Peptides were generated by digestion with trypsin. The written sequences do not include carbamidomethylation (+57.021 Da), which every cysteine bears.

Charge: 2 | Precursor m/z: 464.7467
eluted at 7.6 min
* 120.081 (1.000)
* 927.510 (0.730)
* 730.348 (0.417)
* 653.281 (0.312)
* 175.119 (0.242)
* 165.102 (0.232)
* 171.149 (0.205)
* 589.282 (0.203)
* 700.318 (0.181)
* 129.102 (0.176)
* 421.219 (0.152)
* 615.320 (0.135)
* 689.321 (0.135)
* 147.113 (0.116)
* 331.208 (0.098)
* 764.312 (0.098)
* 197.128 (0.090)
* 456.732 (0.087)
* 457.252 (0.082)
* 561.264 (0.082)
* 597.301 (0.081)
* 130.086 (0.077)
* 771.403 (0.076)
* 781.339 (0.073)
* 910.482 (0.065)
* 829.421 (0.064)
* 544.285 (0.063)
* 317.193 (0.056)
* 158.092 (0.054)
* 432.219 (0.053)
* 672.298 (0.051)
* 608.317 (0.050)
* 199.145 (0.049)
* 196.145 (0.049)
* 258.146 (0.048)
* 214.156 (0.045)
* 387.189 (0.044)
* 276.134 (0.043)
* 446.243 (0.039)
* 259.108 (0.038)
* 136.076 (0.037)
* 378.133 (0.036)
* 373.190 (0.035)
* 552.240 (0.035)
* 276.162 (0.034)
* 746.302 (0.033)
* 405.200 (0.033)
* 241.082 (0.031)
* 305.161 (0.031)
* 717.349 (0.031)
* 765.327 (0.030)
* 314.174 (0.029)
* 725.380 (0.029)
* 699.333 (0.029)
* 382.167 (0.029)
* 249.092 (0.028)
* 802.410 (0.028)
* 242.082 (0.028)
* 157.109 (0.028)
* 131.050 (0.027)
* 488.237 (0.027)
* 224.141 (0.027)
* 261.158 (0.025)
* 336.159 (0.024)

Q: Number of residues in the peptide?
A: 9 amino acid residues.

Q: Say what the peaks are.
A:
* 730.348 = y7
* 175.119 = y1
* 171.149 = a2
* 615.320 = y6
* 457.252 = y4
* 829.421 = y8
* 544.285 = y5
* 158.092 = y1-NH3
* 199.145 = b2
* 314.174 = b3
* 157.109 = y1-H2O

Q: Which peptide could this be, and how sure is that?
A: {"VVDASPGQR": "near certain, 99%"}
Likely interfering peptide: QLQEDAAR, 2+, precursor 465.74. Ions: y3 317.193, y4 432.219, y5 561.264, y6 689.321, y7 802.410